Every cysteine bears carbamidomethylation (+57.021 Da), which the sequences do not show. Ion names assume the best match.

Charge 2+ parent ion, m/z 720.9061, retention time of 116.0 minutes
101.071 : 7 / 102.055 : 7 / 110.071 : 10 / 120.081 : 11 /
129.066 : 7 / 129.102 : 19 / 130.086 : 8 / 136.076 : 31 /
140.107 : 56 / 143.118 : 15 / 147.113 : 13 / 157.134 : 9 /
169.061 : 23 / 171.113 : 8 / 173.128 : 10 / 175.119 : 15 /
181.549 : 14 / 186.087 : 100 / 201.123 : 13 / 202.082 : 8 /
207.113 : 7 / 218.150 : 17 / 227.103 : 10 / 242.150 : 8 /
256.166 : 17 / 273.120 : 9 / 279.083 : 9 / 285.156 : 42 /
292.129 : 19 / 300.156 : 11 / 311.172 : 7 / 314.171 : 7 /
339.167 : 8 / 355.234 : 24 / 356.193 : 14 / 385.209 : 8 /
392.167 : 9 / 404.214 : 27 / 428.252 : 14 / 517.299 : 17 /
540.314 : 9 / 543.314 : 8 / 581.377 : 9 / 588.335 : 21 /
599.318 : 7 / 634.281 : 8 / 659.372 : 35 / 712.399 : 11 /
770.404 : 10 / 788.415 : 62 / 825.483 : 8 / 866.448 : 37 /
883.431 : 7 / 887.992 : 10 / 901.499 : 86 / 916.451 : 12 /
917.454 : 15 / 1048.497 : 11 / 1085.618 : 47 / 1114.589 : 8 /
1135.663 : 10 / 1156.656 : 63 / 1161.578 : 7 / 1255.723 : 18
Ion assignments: immonium Q = 101.071 | immonium E = 102.055 | y1-H2O = 129.102 | y1-NH3 = 130.086 | internal VA-CO = 143.118 | y1 = 147.113 | b2-NH3 = 169.061 | internal VA = 171.113 | b2 = 186.087 | y2-NH3 = 201.123 | y2 = 218.150 | internal ALG = 242.150 | internal AK[Propionyl] = 256.166 | b3 = 285.156 | internal LGE = 300.156 | internal LEA = 314.171 | b4-NH3 = 339.167 | internal VAK[Propionyl] = 355.234 | b4 = 356.193 | internal LEAA = 385.209 | y4 = 404.214 | y5 = 517.299 | b5 = 540.314 | y10++ = 543.314 | y6 = 588.335 | y7 = 659.372 | precursor-NH3++ = 712.399 | y8-H2O = 770.404 | y8 = 788.415 | y9 = 901.499 | y10 = 1085.618 | y11 = 1156.656 | y12 = 1255.723
Shortlist:
* GQVAK[Propionyl]LEAALGEAK | 90%
Chemical formula: C63H109N17O21
Precursor error: -0.5 ppm
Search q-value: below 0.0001
Protein match: Prelamin-A/C (LMNA, P02545)
Location: 167-180
Protein's organism: Homo sapiens
Measured neutral mass: 1439.798 Da
Residues the ladder does not order: G1-Q2, G11-E12

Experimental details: Species listed for the study: Escherichia coli and Homo sapiens. Conditions of this sample: strain: A549; material: cells; treatment: 4% formaldehyde fixation; dose: 1 mM labeling reagent; time: 30 min labeling; medium: Ham's F-12K with 10% FBS. Proteins were digested with trypsin. Instrument and fragmentation method: Orbitrap Eclipse, HCD.